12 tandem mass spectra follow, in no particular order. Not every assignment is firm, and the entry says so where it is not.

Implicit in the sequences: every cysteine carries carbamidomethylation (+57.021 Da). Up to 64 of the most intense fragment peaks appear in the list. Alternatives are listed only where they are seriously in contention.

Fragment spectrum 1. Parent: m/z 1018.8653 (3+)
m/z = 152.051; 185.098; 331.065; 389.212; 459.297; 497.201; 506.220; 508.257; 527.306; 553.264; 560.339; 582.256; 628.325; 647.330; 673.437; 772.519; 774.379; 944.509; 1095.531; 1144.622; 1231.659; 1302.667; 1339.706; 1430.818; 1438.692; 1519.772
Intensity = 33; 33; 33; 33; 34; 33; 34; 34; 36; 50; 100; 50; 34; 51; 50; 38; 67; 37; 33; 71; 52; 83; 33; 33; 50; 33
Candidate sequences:
#1 LQDGNVM[Oxidation]PQLGLGVWQASNEEVITAIQK (60%)
Marked peaks: {"y4": 459.297, "y5": 560.339, "y6": 673.437, "b10-NH3": 1095.531, "y10": 1144.622, "y11": 1231.659, "y12": 1302.667}

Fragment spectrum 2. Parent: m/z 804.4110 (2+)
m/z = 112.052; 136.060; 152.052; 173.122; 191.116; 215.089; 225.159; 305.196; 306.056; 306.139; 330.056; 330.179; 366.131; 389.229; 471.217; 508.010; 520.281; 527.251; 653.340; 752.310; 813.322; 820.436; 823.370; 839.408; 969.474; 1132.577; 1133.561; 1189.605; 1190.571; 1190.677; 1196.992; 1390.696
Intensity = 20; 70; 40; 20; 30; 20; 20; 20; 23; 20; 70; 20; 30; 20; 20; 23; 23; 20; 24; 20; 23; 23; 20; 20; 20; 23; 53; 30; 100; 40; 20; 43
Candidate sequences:
#1 AFSIGGGQADALMLEK (90%)
Intensity explained: 13%; Cleavages seen: 4 of 15; Organism: Escherichia coli; Order not shown by the fragments: A1-S3, G6-L12, M13-K16
Marked peaks: {"a2": 191.116, "b3": 306.139, "y4": 520.281, "y11": 1132.577, "y12": 1189.605}

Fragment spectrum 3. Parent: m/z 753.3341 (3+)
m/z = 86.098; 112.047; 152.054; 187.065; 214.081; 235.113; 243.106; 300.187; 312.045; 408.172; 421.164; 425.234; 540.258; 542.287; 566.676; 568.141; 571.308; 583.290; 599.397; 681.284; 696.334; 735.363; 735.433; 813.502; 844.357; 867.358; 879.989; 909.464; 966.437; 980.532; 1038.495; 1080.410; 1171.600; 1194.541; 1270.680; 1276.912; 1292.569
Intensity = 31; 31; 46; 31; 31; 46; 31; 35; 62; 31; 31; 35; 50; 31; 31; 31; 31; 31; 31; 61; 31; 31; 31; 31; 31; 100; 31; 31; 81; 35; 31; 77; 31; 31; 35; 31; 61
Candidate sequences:
#1 CPYFYFSDLVVGETTCDGK (60%)
Marked peaks: {"L/I immonium": 86.098, "y6": 681.284, "y8": 867.358, "y9": 966.437, "b8": 1080.410, "b10": 1292.569}

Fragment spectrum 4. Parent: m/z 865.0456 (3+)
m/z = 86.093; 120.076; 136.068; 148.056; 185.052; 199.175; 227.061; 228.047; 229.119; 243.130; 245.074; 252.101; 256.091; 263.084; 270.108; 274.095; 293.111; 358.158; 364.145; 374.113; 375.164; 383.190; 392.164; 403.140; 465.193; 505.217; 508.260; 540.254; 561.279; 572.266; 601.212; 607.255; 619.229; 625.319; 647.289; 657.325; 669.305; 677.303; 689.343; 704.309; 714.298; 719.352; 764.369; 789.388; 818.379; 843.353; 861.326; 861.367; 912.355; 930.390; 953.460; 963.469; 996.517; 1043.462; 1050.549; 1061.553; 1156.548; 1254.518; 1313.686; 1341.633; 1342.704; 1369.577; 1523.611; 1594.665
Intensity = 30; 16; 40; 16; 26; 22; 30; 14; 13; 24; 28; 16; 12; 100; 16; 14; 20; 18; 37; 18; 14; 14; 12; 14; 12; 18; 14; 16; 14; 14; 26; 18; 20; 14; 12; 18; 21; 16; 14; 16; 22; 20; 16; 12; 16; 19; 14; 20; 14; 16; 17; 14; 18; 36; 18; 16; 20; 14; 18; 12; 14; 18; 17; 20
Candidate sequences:
#1 ASDESELES[Phospho]LLDATAYEALLEDE (60%)
#2 ASDES[Phospho]ELESLLDATAYEALLEDE (20%)
#3 AS[Phospho]DESELESLLDATAYEALLEDE (5%)
Localization is not certain.
Organism: Escherichia coli
Marked peaks (top candidate): {"y2-H2O": 245.074, "b3-H2O": 256.091, "y2": 263.084, "y3-H2O": 374.113, "b4": 403.140, "y4": 505.217, "b6-H2O": 601.212, "b6": 619.229, "y6": 689.343, "b7-H2O": 714.298, "y7": 818.379, "b8-H2O": 843.353, "b10-H3PO4": 1043.462, "b11-H3PO4": 1156.548, "b11": 1254.518, "b14-H2O": 1523.611, "b15-H2O": 1594.665}

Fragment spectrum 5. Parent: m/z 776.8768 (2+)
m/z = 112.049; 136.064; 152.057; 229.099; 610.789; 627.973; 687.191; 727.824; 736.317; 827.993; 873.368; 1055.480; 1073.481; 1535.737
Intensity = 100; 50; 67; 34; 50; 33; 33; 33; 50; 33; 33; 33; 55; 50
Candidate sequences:
#1 NNAGGHANHSLFWK (90%)
Intensity explained: 34%; Cleavages seen: 4 of 13; Organism: Escherichia coli; Order not shown by the fragments: N1-N8, S10-L11, W13-K14
Marked peaks: {"b12^2": 610.789, "b8": 736.317, "b9": 873.368, "b11-H2O": 1055.480, "b11": 1073.481}

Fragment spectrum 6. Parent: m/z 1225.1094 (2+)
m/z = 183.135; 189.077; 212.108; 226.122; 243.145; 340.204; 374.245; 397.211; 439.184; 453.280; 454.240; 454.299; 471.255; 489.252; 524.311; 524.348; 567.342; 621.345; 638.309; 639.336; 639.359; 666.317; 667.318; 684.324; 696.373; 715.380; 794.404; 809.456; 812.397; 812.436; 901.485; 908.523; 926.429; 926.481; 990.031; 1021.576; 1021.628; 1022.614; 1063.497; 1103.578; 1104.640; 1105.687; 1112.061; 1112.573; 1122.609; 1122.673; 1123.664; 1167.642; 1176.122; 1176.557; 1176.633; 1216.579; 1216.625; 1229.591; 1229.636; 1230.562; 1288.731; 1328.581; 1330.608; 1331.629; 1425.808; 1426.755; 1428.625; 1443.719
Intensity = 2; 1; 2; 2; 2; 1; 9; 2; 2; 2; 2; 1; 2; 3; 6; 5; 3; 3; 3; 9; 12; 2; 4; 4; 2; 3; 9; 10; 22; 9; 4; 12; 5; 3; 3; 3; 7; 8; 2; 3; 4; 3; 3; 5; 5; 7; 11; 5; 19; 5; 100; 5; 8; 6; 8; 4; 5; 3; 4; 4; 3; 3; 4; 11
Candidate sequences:
#1 KGGPLADGIVITPS[Phospho]HNPPEDGGIK (95%)
Intensity explained: 33%; Cleavages seen: 12 of 23; Organism: Escherichia coli; Order not shown by the fragments: K1-G3, P13-S14, H15-D20, G21-K24
Marked peaks: {"b3-NH3": 226.122, "b3": 243.145, "b4": 340.204, "y4": 374.245, "internal PLAD": 397.211, "internal PPED": 439.184, "b5": 453.280, "y5-H2O": 471.255, "b6": 524.311, "b7-H2O": 621.345, "b7": 639.336, "b8": 696.373, "y8-H2O": 794.404, "b9": 809.456, "b10": 908.523, "y10": 1063.497, "b12-H2O": 1104.640, "y23-H3PO4^2": 1112.061, "b12": 1122.673, "p-H3PO4^2": 1176.122, "p-NH3^2": 1216.579, "y12-H3PO4": 1229.591, "b14-H3PO4": 1288.731, "b15-H3PO4": 1425.808, "y13": 1428.625, "y14-H3PO4": 1443.719}

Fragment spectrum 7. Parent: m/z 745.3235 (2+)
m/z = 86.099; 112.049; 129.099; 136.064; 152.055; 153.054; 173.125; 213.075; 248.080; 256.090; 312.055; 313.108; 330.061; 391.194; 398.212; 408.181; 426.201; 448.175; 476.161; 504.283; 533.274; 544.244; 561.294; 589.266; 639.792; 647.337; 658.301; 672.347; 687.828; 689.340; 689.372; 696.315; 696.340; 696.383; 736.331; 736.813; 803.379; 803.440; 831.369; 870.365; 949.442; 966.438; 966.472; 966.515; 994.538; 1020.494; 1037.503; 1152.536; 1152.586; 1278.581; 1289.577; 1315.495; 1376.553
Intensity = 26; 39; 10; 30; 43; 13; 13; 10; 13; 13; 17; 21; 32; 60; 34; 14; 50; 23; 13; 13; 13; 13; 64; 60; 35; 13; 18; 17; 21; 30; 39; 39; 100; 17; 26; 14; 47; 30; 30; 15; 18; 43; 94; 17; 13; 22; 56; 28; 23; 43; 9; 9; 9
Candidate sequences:
#1 IGS[Phospho]DAYNQGLSER (99%)
Intensity explained: 48%; Cleavages seen: 8 of 12; Organism: Escherichia coli; Order not shown by the fragments: G2-S3, Y6-Q8, S11-E12
Marked peaks: {"L/I immonium": 86.099, "y3": 391.194, "b5-H3PO4": 426.201, "y4": 504.283, "y5": 561.294, "b6-H3PO4": 589.266, "y12-H3PO4^2": 639.792, "p-H3PO4^2": 696.340, "p-NH3^2": 736.813, "b8-H3PO4": 831.369, "y8-NH3": 949.442, "y8": 966.472, "y9-NH3": 1020.494, "y9": 1037.503, "y10": 1152.536, "y12-H3PO4": 1278.581, "b12": 1315.495, "y12": 1376.553}

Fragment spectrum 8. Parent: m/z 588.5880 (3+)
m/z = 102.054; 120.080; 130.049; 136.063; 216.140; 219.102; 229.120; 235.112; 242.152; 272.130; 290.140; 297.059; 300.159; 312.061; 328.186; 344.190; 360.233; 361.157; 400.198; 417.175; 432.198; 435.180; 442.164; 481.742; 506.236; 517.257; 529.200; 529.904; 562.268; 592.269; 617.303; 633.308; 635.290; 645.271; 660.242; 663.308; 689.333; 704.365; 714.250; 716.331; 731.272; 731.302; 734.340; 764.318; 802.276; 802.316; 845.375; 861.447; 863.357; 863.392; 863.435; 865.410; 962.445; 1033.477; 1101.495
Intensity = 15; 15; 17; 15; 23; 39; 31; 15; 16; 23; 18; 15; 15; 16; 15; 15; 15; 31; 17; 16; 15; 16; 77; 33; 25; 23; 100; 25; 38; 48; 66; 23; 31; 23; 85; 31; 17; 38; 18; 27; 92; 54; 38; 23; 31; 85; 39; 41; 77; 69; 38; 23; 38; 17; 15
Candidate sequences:
#1 VETDFAAEVAAMSKQS[Phospho] (90%)
#2 VETDFAAEVAAMS[Phospho]KQS (5%)
Localization is not certain.
Intensity explained: 50%; Cleavages seen: 10 of 15; Organism: Escherichia coli; Order not shown by the fragments: V1-E2, T3-F5, K14-S16
Marked peaks (top candidate): {"E immonium": 102.054, "F immonium": 120.080, "b2": 229.120, "internal VAA": 242.152, "y3-H3PO4": 344.190, "y3": 442.164, "y4": 529.200, "y5-H3PO4": 562.268, "b5": 592.269, "y6-H3PO4": 633.308, "y5": 660.242, "b6": 663.308, "y6-NH3": 714.250, "b7-H2O": 716.331, "y6": 731.272, "b7": 734.340, "y7": 802.316, "b8-H2O": 845.375, "b8": 863.392, "b9": 962.445, "b10": 1033.477}

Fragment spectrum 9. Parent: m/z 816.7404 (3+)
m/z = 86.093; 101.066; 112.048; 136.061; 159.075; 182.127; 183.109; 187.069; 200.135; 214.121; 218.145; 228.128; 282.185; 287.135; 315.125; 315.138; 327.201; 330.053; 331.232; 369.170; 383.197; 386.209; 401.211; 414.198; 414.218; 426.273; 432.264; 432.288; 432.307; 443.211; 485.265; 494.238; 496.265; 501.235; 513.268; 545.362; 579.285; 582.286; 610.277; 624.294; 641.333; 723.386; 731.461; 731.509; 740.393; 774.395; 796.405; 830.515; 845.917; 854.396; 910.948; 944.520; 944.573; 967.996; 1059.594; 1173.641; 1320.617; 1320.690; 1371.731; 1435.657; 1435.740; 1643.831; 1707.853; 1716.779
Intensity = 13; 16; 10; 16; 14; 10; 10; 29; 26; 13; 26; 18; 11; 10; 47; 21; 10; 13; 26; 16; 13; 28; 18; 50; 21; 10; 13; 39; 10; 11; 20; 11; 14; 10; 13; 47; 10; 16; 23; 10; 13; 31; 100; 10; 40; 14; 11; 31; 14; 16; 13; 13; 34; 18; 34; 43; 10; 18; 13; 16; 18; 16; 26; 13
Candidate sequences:
#1 GEQVVNIGSQDM[Oxidation]NDNVWLTLAK picked at isotope +1 (85%)
Intensity explained: 45%; Cleavages seen: 14 of 21; Order not shown by the fragments: G1-E2, G8-M12, L20-K22
Marked peaks: {"L/I immonium": 86.093, "y2-NH3^2": 101.066, "a2": 159.075, "b2": 187.069, "internal VN": 214.121, "a3": 287.135, "b3": 315.125, "internal QVV": 327.201, "y3": 331.232, "b4": 414.198, "internal VVNI": 426.273, "y4": 432.288, "b5": 513.268, "y5": 545.362, "b6-NH3": 610.277, "b7": 740.393, "y7": 830.515, "y15^2": 854.396, "y16^2": 910.948, "y8": 944.573, "y9": 1059.594, "y10": 1173.641, "b16": 1716.779}

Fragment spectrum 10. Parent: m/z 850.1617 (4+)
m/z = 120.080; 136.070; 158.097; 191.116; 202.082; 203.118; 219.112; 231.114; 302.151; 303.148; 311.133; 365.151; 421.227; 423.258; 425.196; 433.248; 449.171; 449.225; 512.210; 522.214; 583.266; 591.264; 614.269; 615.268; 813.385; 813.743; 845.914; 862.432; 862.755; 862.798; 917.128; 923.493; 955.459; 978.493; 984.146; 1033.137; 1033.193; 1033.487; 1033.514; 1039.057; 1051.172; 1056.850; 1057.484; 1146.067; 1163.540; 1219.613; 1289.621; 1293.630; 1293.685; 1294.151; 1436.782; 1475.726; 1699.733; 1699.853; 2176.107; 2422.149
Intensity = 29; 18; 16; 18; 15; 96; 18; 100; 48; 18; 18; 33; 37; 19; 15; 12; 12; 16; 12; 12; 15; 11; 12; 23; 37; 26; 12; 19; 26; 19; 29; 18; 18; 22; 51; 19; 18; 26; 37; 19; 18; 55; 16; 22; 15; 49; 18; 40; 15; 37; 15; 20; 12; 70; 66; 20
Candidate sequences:
#1 MVAFSNYFFDTTQGHSQINGCTVRNVYIK (90%)
Intensity explained: 41%; Cleavages seen: 9 of 28; Organism: Escherichia coli; Order not shown by the fragments: M1-V2, S5-Y7, T11-Q17, I18-V26, Y27-K29
Marked peaks: {"F immonium": 120.080, "a2": 203.118, "b2": 231.114, "b3": 302.151, "internal SNY": 365.151, "a4": 421.227, "y3": 423.258, "b4": 449.225, "y21^3": 813.385, "p-NH3^4": 845.914, "y22^3": 862.432, "y17-H2O^2": 978.493, "y20^2": 1146.067, "y21^2": 1219.613, "y12": 1436.782, "y19": 2176.107}

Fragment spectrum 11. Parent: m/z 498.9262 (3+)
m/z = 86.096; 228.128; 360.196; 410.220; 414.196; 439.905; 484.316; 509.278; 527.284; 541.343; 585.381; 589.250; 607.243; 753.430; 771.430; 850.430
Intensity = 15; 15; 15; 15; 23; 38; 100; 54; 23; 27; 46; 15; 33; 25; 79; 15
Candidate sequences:
#1 LS[Phospho]GSVTVGETPVIR (45%)
#2 LSGS[Phospho]VTVGETPVIR (40%)
#3 LSGSVT[Phospho]VGETPVIR (5%)
Localization is not certain.
Organism: Escherichia coli
Marked peaks (top candidate): {"L/I immonium": 86.096, "y4": 484.316, "b6-H3PO4": 527.284, "y5": 585.381, "b6-H2O": 607.243, "y7-H2O": 753.430, "y7": 771.430}

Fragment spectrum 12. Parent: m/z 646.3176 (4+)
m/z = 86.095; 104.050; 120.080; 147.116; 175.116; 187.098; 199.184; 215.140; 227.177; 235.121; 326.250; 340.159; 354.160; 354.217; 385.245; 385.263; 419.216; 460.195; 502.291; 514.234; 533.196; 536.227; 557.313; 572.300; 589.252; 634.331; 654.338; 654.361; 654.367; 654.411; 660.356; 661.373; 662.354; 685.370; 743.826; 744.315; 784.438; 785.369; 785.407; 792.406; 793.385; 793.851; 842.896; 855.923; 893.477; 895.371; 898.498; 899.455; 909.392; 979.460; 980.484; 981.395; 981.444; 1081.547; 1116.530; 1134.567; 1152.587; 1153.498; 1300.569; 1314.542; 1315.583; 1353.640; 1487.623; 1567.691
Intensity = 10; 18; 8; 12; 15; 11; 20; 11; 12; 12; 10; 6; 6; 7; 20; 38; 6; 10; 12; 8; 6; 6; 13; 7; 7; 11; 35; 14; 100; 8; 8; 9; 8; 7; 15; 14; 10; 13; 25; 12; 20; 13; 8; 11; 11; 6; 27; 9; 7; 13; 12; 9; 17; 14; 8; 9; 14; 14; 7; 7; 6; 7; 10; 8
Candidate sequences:
#1 ATPHINAEM[Oxidation]GDFADVVLMPGDPLR (90%)
Intensity explained: 32%; Cleavages seen: 11 of 23; Organism: Escherichia coli; Order not shown by the fragments: A1-N6, A7-M9, G10-D11, A13-D14, G20-D21, P22-L23
Marked peaks: {"L/I immonium": 86.095, "M immonium": 104.050, "F immonium": 120.080, "y1": 175.116, "y3": 385.263, "b5-H2O": 502.291, "y5": 557.313, "b6": 634.331, "y6": 654.361, "b14^2": 743.826, "y7": 785.407, "y15-H2O^2": 792.406, "b16^2": 842.896, "y8": 898.498, "b9": 981.444, "b11": 1153.498, "b12": 1300.569, "b15-H2O": 1567.691}

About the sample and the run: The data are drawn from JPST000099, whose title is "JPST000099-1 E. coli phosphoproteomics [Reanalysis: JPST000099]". The sample is from Escherichia coli. The peptides result from digestion with trypsin. These spectra were measured on TripleTOF 5600.